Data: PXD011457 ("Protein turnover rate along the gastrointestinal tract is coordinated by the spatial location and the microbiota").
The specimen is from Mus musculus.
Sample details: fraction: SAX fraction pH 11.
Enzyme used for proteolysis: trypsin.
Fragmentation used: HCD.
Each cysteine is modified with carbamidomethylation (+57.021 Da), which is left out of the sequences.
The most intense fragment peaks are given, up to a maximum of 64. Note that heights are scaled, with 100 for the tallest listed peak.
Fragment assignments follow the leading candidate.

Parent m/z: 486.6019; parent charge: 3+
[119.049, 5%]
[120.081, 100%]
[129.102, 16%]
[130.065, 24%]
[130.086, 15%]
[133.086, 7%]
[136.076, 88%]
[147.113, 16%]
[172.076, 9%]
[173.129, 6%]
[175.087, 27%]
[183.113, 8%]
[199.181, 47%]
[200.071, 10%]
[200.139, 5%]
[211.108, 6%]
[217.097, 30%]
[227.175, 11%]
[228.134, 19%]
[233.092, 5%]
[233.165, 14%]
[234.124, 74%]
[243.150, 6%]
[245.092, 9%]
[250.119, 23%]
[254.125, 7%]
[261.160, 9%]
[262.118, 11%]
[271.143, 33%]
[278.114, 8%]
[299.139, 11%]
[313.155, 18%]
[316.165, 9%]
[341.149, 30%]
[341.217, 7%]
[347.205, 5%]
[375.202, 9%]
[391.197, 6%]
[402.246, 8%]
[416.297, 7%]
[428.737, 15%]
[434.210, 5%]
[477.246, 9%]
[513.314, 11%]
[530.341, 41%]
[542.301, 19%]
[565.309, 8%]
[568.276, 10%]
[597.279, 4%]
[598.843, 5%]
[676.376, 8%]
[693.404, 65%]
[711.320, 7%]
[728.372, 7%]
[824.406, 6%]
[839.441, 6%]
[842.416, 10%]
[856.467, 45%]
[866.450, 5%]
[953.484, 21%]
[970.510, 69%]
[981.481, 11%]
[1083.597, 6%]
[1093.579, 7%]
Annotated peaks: 147.113 is y1 | 416.297 is y3 | 530.341 is y4 | 693.404 is y5 | 347.205 is y5++ | 856.467 is y6 | 428.737 is y6++ | 970.510 is y7 | 1083.597 is y8 | 542.301 is y8++ | 598.843 is y9++ | 262.118 is b2 | 375.202 is b3 | 129.102 is y1-H2O | 130.086 is y1-NH3 | 200.139 is y3-NH3++ | 513.314 is y4-NH3 | 676.376 is y5-NH3 | 839.441 is y6-NH3 | 953.484 is y7-NH3 | 477.246 is y7-NH3++ | 245.092 is b2-NH3 | 234.124 is a2 | 199.181 is internal-LI-CO | 227.175 is internal-LI | 228.134 is internal-IN | 233.165 is internal-FL-CO | 250.119 is internal-NY-CO | 261.160 is internal-FL | 278.114 is internal-NY | 341.217 is internal-LIN | 391.197 is internal-INY | 597.279 is internal-YYNR | 120.081 is immonium F | 136.076 is immonium Y
Possible identities: {"NFLINYYNRIK": "firm"}
Elemental formula: C69H104N18O17; Share of listed intensity explained: 71%; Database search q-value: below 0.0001; Source protein: Sorting nexin-5 (Snx5, Q9D8U8); Measured neutral mass: 1456.784 Da; Stretches of unproven order: N1-F2, R9-I10